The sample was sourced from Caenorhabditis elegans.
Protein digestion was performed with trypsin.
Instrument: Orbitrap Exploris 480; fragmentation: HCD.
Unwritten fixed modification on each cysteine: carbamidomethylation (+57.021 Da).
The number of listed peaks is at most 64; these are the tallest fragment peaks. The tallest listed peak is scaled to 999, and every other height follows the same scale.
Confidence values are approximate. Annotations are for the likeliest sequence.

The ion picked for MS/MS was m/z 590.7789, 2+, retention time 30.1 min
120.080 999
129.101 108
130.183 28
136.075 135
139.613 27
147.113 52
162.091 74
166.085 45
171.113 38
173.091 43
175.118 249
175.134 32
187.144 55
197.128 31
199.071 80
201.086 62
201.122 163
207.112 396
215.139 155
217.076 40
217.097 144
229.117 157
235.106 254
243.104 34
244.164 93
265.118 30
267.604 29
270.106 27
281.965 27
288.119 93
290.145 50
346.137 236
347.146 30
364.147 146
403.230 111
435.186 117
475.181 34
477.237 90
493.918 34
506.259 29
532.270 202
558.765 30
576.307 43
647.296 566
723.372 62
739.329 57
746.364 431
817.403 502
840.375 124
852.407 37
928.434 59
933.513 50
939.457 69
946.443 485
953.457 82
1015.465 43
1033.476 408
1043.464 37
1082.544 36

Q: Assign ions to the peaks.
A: 175.118 y1 +R; 290.145 y2 +D; 403.230 y3 +L; 532.270 y4 +E; 647.296 y5 +D; 746.364 y6 +V; 817.403 y7 +A; 946.443 y8 +E; 1033.476 y9 +S; 235.106 b2 +FS; 364.147 b3 +E; 435.186 b4 +A; 928.434 y8-H2O; 1015.465 y9-H2O; 217.097 b2-H2O; 346.137 b3-H2O; 207.112 a2; 171.113 int AV; 173.091 int EA-CO; 201.086 int EA; 201.122 int LD-CO; 229.117 int LD; 270.106 int SEA-H2O; 288.119 int SEA; 120.080 immonium F

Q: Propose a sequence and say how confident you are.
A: FSEAVDELDR [99%]